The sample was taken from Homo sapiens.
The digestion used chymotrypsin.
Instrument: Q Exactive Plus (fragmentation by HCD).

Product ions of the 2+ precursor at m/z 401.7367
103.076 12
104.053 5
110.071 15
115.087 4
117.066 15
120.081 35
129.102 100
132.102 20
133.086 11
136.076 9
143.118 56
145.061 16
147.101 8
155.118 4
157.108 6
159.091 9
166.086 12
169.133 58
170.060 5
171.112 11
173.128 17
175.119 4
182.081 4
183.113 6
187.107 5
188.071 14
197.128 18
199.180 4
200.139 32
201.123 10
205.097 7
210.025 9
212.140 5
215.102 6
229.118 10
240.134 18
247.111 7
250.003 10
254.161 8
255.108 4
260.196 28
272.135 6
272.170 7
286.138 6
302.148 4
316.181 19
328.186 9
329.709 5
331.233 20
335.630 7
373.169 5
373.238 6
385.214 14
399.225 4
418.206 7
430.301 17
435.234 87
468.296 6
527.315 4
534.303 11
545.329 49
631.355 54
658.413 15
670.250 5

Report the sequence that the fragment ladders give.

The 2+ precursor at m/z 401.7367 corresponds to a neutral mass of 801.459 Da.

Beginning at water plus a proton (19.018), read the y ions from the C-terminus:
y1 132.102: +113.084 = L/I
y2 260.196: +128.094 = K
y3 331.233: +71.037 = A
y4 430.301: +99.068 = V
y5 545.329: +115.028 = D
y6 658.413: +113.084 = L/I
From the last y ion up to MH+: 144.05 = a gap, perhaps G + S

Reading from the N-terminal end, the b series starts at a proton (1.007):
b2 145.061: +144.054 = a gap, perhaps G + S
b4 373.169: +228.108 = a gap, perhaps D + L/I, or E + V, or M + P

What the steps support is [gap 144.054]LDVAKL; they leave the rest open. L stands for leucine or isoleucine, which have the same mass.

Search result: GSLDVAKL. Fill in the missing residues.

The gap of 144.054 is GS, calculated 144.053.
Calculated mass 801.460 Da; observed 801.459 Da.

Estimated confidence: 99%
Fragment assignments: {"117.066": "a2", "132.102": "y1", "145.061": "b2", "240.134": "b3-H2O", "260.196": "y2", "286.138": "internal-DVA", "328.186": "internal-LDV", "329.709": "y6++", "331.233": "y3", "373.169": "b4", "399.225": "internal-LDVA", "430.301": "y4", "527.315": "y5-H2O", "545.329": "y5", "658.413": "y6"}